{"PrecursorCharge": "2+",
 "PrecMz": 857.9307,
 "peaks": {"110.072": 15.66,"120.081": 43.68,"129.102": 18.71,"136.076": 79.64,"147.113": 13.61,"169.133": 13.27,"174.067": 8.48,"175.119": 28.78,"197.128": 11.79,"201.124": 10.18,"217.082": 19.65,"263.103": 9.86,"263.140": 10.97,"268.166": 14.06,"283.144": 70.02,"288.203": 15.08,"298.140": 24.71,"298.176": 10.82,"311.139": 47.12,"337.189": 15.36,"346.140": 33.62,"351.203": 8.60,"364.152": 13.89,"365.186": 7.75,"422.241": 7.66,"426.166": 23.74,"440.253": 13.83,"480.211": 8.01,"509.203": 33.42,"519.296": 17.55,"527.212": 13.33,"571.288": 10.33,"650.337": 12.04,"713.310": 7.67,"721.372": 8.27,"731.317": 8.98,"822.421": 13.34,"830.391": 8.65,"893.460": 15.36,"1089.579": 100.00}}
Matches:
1) YFDTVPVATAMC[Carbamidomethyl]VLK [0.99]
Calculated mass: 1713.8470 Da
Error: -0.1 ppm
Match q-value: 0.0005
Observed mass: 1713.847 Da
Interpreted peaks: 120.081 is imm. F; 129.102 is y1-H2O; 136.076 is imm. Y; 147.113 is y1; 169.133 is internal VP-CO; 197.128 is internal VP; 201.124 is internal TV; 217.082 is internal DT; 263.103 is internal FD; 268.166 is internal PVA; 283.144 is a2; 298.176 is internal TVP; 311.139 is b2; 346.140 is internal FDT-H2O; 364.152 is internal FDT; 426.166 is b3; 440.253 is internal PVATA; 509.203 is b4-H2O; 519.296 is y4; 527.212 is b4; 571.288 is internal PVATAM; 650.337 is y5; 721.372 is y6; 822.421 is y7; 893.460 is y8; 1089.579 is y10

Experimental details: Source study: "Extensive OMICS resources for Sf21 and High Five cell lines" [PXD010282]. The study's record names Spodoptera frugiperda and Trichoplusia ni. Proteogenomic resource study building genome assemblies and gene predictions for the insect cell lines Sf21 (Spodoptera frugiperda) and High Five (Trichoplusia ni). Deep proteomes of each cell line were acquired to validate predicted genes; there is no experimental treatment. The sample: strain: Sf21; material: cells; extract: tryptic peptides, high pH reversed-phase prefractionated; method: MaxQuant Andromeda peak list, HCD FTMS. The proteins had been digested by trypsin. Note that fragments of known charge are reported as if singly charged.